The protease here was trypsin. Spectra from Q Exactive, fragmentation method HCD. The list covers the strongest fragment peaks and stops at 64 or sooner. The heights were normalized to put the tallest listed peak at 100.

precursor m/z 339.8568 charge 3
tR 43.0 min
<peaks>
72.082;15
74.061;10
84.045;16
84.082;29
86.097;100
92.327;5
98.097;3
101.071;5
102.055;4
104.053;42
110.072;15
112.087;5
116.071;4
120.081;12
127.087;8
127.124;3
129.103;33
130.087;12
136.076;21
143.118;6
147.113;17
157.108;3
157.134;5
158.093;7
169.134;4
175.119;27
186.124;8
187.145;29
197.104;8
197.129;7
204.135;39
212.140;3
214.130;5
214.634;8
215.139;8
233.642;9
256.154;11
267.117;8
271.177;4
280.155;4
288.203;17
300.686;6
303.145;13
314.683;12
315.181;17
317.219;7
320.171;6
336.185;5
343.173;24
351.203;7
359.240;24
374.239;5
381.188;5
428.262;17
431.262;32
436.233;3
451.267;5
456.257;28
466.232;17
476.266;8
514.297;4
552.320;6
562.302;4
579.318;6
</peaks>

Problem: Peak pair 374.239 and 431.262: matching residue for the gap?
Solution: A difference of 57.023 is observed; it matches glycine (G), residue mass 57.021.

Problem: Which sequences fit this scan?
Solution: GRELMGGIGK
Assignment confidence: 99%
Alternatives: none close

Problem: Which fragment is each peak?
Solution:
- 74.061: y1++
- 84.045: Imm-E-H2O
- 84.082: Imm-K-NH3
- 86.097: Imm-L/I
- 102.055: Imm-E
- 104.053: Imm-M
- 112.087: Imm-R-NH3
- 129.103: y1-H2O
- 130.087: y1-NH3
- 147.113: y1
- 186.124: y2-H2O
- 197.104: b2-NH3
- 204.135: y2
- 214.130: b2
- 315.181: a3
- 317.219: y3
- 343.173: b3
- 374.239: y4
- 428.262: a4
- 431.262: y5
- 456.257: b4
- 562.302: y6

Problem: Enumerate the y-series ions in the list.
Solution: y1, y2, y3, y4, y5 and y6.

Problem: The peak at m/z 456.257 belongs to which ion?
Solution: Identity of m/z 456.257: b4 - the first 4 residues (GREL), charge 1+.

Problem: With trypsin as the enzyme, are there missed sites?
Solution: 1 missed: after R2.